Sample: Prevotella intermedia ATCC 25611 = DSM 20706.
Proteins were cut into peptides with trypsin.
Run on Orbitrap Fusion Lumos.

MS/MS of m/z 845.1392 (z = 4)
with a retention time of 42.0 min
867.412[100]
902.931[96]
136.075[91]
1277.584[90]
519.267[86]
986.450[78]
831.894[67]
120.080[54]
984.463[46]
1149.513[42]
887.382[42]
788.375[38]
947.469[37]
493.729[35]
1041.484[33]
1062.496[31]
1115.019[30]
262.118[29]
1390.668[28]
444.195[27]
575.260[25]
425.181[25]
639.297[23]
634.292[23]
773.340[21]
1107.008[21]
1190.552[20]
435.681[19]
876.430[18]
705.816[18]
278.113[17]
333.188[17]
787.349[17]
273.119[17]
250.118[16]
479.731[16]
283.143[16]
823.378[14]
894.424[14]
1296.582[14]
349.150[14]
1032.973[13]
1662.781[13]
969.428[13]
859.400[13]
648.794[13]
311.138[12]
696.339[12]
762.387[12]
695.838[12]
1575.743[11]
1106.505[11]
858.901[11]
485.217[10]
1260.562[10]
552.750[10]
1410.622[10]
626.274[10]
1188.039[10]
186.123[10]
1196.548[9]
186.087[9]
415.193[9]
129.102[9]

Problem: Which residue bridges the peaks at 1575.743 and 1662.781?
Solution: Observed difference: 87.038. Matching residue: serine (S). Residue mass: 87.032.

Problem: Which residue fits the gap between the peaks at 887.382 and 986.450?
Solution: The difference is 99.068, which corresponds to valine (V), residue mass 99.068.

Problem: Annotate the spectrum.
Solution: 333.19 y3, 519.27 y4, 634.29 y5, 762.39 y6, 876.43 y7, 947.47 y8, 1062.50 y9, 1190.55 y10, 1277.58 y11, 639.30 y11++, 1390.67 y12, 695.84 y12++, 1575.74 y14, 788.38 y14++, 1662.78 y15, 831.89 y15++, 867.41 y16++, 902.93 y17++, 984.46 y18++, 1041.48 y19++, 1115.02 y20++, 1196.55 y21++, 626.27 b5, 773.34 b6, 887.38 b7, 444.20 b7++, 986.45 b8, 493.73 b8++, 1149.51 b9, 575.26 b9++, 1296.58 b10, 648.79 b10++, 1410.62 b11, 705.82 b11++, 787.35 b12++, 859.40 y7-NH3, 1260.56 y11-NH3, 823.38 y15-NH3++, 858.90 y16-NH3++, 894.42 y17-NH3++, 1032.97 y19-NH3++, 1106.51 y20-NH3++, 1188.04 y21-NH3++, 435.68 b7-NH3++, 969.43 b8-NH3, 485.22 b8-NH3++, 186.09 int GQ, 250.12 int NY-CO, 262.12 int FN, 273.12 int SGQ, 278.11 int NY, 283.14 int YF-CO, 311.14 int YF, 349.15 int NYA, 425.18 int YFN, 120.08 immonium F, 136.08 immonium Y, 696.34 y12++ M+1, 1107.01 y20-NH3++ M+1

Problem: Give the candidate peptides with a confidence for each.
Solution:
1) KHNDMFNVYFNYAASGQISQDANKDWGTR - confident